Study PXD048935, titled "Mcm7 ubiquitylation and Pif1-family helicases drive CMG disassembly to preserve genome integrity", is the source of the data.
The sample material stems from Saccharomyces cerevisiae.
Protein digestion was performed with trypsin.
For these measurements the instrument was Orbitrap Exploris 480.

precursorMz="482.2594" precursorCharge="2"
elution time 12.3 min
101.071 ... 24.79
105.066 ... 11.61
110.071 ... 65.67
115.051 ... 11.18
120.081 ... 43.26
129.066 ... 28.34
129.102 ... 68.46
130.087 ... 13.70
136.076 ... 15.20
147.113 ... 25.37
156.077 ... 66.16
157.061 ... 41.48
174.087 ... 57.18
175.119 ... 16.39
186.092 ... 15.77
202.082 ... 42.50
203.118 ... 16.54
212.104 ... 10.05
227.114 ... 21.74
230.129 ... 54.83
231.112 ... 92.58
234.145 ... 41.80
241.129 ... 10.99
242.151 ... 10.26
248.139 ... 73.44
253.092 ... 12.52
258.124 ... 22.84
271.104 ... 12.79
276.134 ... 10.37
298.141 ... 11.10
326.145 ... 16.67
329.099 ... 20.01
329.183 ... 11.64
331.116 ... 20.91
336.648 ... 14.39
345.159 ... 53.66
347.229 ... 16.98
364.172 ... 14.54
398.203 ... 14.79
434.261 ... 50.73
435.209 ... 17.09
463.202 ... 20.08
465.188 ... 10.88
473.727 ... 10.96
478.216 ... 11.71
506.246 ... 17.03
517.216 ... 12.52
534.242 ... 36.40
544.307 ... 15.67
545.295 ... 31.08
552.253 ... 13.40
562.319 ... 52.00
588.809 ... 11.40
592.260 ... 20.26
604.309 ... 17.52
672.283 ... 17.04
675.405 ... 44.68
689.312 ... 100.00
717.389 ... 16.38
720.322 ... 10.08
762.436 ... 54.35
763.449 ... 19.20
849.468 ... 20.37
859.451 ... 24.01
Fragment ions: 147.113 is y1 +K | 234.145 is y2 +S | 347.229 is y3 +L | 434.261 is y4 +S | 562.319 is y5 +Q | 675.405 is y6 +L | 762.436 is y7 +S | 849.468 is y8 +S | 202.082 is b2 +NS | 129.102 is y1-18 | 130.087 is y1-17 | 544.307 is y5-18 | 545.295 is y5-17 | 271.104 is b3-18 | 174.087 is a2 | 329.183 is internal SLQ | 101.071 is immonium Q
Sequence: NSSLQSLSK
Estimated probability: 0.99
PTMs: none
Elemental formula: C39H70N12O16
Monoisotopic mass: 962.5033 Da
Precursor mass error: +1.0 ppm
Intensity explained: 33%
Cleavages seen: 8 of 8
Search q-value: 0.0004
Observed mass: 962.504 Da
Order not shown by the fragments: none